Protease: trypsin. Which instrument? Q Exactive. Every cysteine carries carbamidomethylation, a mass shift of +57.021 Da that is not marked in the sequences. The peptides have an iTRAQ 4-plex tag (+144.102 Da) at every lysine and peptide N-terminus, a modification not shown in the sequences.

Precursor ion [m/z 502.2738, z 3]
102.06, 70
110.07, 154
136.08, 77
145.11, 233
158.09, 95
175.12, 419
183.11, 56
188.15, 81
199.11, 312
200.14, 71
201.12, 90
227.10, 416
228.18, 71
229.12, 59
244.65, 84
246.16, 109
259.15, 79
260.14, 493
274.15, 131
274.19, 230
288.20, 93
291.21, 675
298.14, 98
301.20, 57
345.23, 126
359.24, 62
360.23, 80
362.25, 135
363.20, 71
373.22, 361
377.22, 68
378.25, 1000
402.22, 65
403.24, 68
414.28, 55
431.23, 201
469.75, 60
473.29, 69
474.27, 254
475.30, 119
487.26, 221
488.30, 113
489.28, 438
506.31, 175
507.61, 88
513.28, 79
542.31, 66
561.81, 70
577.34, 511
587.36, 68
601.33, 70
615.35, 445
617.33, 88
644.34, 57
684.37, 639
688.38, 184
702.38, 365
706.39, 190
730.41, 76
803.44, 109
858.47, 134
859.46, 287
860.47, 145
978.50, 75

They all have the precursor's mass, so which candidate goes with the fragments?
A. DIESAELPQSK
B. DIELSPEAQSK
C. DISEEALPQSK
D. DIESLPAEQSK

B

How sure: secure, 99%
Peaks accounted for:
imm(E)	102.06
intact tag	145.11
int(LS-H2O)	183.11
int(PE-CO)	199.11
int(LS)	201.12
int(PE)	227.10
y3-H2O^2+	244.65
b1	260.14
y1-NH3	274.19
y1	291.21
int(PEA)	298.14
a2	345.23
y2-H2O	360.23
b2	373.22
y2	378.25
y6^2+	402.22
a3	474.27
y3-NH3	489.28
y3	506.31
y4	577.34
a4	587.36
b4	615.35
b5-H2O	684.37
y5-H2O	688.38
b5	702.38
y5	706.39
y6	803.44